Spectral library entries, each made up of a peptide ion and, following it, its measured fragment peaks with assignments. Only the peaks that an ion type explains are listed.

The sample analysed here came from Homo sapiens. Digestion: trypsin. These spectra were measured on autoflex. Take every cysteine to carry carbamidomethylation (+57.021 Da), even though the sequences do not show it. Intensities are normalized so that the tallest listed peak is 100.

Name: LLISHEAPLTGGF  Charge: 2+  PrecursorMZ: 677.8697
280.124[6] y3
381.171[15] y4
564.352[13] b5
591.309[35] y6
668.863[8] precursor-H2O++
693.392[24] b6
764.428[100] b7
861.480[8] b8
974.561[47] b9
1057.614[11] b10-H2O
1075.627[12] b10
1189.645[7] b12
ID confidence: 0.99